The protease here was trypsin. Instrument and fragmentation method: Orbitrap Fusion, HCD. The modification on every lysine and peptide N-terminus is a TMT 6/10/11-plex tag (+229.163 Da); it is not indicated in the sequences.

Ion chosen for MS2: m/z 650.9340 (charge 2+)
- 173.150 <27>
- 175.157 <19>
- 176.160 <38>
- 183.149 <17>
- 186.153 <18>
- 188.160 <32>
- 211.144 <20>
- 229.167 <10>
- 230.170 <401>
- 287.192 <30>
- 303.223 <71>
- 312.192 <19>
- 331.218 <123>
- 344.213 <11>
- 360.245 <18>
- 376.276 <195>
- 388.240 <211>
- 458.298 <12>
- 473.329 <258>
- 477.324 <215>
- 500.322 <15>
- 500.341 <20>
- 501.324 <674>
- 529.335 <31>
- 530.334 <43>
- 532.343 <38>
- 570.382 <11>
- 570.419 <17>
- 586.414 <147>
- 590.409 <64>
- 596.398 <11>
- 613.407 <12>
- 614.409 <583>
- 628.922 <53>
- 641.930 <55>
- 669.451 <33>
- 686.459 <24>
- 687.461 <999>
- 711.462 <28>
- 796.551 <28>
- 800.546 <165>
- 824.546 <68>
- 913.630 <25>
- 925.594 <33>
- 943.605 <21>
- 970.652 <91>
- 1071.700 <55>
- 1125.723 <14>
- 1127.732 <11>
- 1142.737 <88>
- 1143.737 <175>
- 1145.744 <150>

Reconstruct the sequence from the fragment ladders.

At charge 2+, a precursor m/z of 650.9340 gives a neutral mass of 1299.853 Da.

Reading from the C-terminal end, the y series starts at water plus a proton (19.018):
y1 376.276: +357.258 = K(+229.16)
y2 477.324: +101.048 = T
y3 590.409: +113.085 = L/I
y4 687.461: +97.052 = P
y5 800.546: +113.085 = L/I
y6 913.630: +113.084 = L/I
y7 970.652: +57.022 = G
Last y -> MH+ (whole peptide): 330.21 = T with the terminal +229.16

Here is the b series, read from the N-terminus and starting from a proton (1.007):
b1 331.218: +330.211 = T with the terminal +229.16
b2 388.240: +57.022 = G
b3 501.324: +113.084 = L/I
b4 614.409: +113.085 = L/I
b5 711.462: +97.053 = P
b6 824.546: +113.084 = L/I
b7 925.594: +101.048 = T
Step from the final b ion to the whole peptide (MH+ - H2O): 357.26 = K(+229.16)

The spectrum is assigned to TGLLPLTK, calculated mass 1299.853 Da. The mass differences alone cannot distinguish L from I.

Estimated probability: 0.99
Labelled peaks: 183.149 internal LP-CO; 211.144 internal LP; 230.170 whole tag; 303.223 a1; 312.192 internal PLT; 331.218 b1; 360.245 a2; 376.276 y1; 388.240 b2; 473.329 a3; 477.324 y2; 501.324 b3; 586.414 a4; 590.409 y3; 596.398 b4-H2O; 614.409 b4; 641.930 p-H2O^2+; 669.451 y4-H2O; 687.461 y4; 711.462 b5; 796.551 a6; 800.546 y5; 824.546 b6; 913.630 y6; 925.594 b7; 970.652 y7